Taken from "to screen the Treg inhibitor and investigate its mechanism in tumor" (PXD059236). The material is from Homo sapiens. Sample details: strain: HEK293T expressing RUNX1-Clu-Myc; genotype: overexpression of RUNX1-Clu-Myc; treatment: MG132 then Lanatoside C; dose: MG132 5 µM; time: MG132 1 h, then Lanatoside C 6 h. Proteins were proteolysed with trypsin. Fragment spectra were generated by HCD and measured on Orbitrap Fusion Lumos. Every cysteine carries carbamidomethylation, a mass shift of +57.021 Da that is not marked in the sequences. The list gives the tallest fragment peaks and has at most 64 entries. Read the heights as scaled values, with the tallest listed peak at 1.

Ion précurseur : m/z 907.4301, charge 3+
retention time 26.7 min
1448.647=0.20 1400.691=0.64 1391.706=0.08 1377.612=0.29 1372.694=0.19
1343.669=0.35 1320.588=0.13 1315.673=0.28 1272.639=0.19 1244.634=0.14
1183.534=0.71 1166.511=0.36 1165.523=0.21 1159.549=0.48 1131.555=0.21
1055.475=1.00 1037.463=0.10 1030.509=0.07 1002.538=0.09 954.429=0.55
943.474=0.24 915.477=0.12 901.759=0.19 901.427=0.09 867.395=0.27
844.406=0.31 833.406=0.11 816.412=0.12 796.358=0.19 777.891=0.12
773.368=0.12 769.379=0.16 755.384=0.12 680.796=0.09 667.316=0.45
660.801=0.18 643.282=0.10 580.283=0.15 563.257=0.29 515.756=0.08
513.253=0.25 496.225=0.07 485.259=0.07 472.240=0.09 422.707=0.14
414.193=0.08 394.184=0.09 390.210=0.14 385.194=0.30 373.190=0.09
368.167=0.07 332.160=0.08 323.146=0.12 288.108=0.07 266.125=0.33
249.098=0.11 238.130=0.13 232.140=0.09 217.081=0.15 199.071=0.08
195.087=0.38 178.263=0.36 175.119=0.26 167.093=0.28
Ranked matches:
* NNRQPYAVSELAGHQTSAESW(kyn)GTGR (90%)
Chemical formula: C113H174N38O41
Error: -0.5 ppm
Share of listed intensity explained: 92%
Source protein: Large ribosomal subunit protein uL4 (RPL4, P36578)
Residues: 47-71
Organism: Homo sapiens
Observed mass: 2719.268 Da
Order taken from the database: N1-R3, P5-Y6, G22-T23
Explained peaks:
- 175.119: y1
- 232.140: y2
- 390.210: y4
- 580.283: y5
- 667.316: y6
- 796.358: y7
- 867.395: y8
- 954.429: y9
- 1055.475: y10
- 1183.534: y11
- 1320.588: y12
- 660.801: y12²⁺
- 1377.612: y13
- 1448.647: y14
- 385.194: b3
- 513.253: b4
- 773.368: b6
- 844.406: b7
- 422.707: b7²⁺
- 943.474: b8
- 472.240: b8²⁺
- 1030.509: b9
- 515.756: b9²⁺
- 1159.549: b10
- 1272.639: b11
- 1343.669: b12
- 1400.691: b13
- 769.379: b14²⁺
- 833.406: b15²⁺
- 563.257: y5-NH3
- 1037.463: y10-H2O
- 1165.523: y11-H2O
- 1166.511: y11-NH3
- 680.796: y13-NH3²⁺
- 368.167: b3-NH3
- 496.225: b4-NH3
- 414.193: b7-NH3²⁺
- 485.259: a4
- 816.412: a7
- 915.477: a8
- 1131.555: a10
- 1244.634: a11
- 1315.673: a12
- 1372.694: a13
- 901.427: p-H2O³⁺
- 901.759: p-NH3³⁺
- 167.093: int. GH-CO
- 195.087: int. GH
- 199.071: int. SE-H2O
- 217.081: int. SE
- 238.130: int. HQ-CO
- 266.125: int. HQ
- 323.146: int. GHQ
- 332.160: int. PYA
- 394.184: int. AGHQ